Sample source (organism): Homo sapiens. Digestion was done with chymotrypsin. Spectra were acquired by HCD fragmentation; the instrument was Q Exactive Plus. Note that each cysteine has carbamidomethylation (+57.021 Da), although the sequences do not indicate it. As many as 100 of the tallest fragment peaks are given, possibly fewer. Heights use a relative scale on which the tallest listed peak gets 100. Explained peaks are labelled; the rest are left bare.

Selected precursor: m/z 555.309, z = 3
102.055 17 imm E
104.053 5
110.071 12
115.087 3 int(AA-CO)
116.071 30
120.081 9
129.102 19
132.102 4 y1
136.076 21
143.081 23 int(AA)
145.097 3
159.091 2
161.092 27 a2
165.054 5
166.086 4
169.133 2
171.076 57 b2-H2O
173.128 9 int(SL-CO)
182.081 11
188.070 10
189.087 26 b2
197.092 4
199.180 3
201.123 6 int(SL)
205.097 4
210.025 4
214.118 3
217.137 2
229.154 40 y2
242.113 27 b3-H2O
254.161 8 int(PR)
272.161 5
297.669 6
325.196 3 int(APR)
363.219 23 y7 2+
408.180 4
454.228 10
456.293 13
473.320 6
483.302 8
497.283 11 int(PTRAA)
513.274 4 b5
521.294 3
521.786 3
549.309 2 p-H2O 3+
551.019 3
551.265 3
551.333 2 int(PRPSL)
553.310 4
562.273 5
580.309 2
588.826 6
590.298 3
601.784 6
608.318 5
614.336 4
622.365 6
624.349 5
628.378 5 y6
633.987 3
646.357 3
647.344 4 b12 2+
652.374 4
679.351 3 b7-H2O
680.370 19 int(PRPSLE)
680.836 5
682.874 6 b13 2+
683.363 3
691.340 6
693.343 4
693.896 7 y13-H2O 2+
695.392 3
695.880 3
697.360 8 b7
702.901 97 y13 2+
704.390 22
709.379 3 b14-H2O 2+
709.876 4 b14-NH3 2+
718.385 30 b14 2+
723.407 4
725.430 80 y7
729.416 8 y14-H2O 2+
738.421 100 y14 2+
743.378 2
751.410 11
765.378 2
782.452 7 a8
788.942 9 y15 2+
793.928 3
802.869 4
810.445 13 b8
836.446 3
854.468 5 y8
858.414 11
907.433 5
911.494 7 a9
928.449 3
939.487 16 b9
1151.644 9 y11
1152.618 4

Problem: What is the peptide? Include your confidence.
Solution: STAPRPSLEPTRAAPL (0.99)

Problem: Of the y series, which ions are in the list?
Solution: y1, y2, y6, y7, y8, y11, y13, y14 and y15.

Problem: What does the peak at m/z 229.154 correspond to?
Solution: The ion y2 accounts for m/z 229.154: the last 2 residues (PL), charge 1+.

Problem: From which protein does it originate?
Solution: [Pyruvate dehydrogenase (acetyl-transferring)] kinase isozyme 3, mitochondrial (PDK3, Q15120), residues 306 to 321.